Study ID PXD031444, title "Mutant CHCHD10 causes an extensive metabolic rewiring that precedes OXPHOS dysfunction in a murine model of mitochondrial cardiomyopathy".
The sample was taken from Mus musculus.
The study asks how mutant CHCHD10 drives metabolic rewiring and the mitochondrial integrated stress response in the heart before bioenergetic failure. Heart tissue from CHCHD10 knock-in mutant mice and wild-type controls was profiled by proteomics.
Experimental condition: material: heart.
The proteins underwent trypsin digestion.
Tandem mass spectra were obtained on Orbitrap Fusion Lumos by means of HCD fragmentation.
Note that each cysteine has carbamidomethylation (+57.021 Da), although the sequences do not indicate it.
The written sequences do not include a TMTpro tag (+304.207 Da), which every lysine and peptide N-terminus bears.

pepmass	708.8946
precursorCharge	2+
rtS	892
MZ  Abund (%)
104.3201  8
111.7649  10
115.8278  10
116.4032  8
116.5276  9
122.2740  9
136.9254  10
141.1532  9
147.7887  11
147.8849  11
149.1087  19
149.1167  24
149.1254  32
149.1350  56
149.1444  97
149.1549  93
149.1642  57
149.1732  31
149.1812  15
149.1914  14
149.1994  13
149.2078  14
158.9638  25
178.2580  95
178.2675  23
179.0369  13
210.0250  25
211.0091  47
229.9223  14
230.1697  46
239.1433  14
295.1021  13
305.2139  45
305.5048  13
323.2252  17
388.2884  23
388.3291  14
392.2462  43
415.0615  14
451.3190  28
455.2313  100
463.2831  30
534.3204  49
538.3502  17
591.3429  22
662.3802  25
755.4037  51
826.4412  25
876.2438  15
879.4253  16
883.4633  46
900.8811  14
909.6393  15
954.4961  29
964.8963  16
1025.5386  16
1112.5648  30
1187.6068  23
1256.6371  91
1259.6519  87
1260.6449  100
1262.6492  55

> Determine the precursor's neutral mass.
It comes to 1415.775 Da, via (m/z − 1.00728) × 2.

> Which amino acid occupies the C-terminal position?
K, that is, lysine.

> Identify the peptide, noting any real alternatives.
SAAGAGCSK [secure]

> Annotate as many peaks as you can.
305.2139 → tag ion
392.2462 → b1
451.3190 → y1
463.2831 → b2
534.3204 → b3
538.3502 → y2
591.3429 → b4
662.3802 → b5
755.4037 → y4
826.4412 → y5
879.4253 → b7
883.4633 → y6
954.4961 → y7
1025.5386 → y8

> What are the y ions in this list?
y1, y2, y4, y5, y6, y7 and y8.